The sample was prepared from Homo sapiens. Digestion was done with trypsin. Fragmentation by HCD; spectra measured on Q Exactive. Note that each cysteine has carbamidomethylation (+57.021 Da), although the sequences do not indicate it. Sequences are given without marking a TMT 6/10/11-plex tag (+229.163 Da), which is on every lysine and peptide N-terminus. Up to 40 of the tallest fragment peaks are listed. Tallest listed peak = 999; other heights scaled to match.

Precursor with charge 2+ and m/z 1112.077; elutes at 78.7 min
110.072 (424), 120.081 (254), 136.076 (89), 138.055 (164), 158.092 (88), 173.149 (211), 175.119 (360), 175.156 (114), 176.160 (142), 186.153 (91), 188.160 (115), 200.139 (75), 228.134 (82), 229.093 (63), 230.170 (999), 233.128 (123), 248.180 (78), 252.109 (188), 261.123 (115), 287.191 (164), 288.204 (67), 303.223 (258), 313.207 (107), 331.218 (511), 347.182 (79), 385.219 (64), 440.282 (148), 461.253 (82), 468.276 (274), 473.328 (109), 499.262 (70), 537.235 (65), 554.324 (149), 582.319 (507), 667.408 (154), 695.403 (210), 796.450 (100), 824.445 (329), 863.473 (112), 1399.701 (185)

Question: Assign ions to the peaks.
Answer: y1 +R at 175.12; y2 +L at 288.20; y7 at 863.47; y11 at 1399.70; b1 +T at 331.22; b2 +H at 468.28; b3 +N at 582.32; b4 +L at 695.40; b5 +E at 824.45; y1-NH3 at 158.09; y3-NH3 at 385.22; y4-NH3 at 499.26; a1 at 303.22; a2 at 440.28; a3 at 554.32; a4 at 667.41; a5 at 796.45; int NL-CO at 200.14; int NL at 228.13; int NN at 229.09; int PY-CO at 233.13; int HN at 252.11; int PY at 261.12; int EPYF at 537.24; imm(H) at 110.07; imm(F) at 120.08; imm(Y) at 136.08; cleaved tag at 230.17

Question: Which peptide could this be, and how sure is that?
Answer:
* THNLEPYFESFINNLR (99%)

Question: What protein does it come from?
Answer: Keratin, type II cytoskeletal 1 (KRT1, P04264), residues 224 to 239.

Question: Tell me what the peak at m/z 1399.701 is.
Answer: That peak, m/z 1399.701, is y11: the last 11 residues (PYFESFINNLR), charge 1+.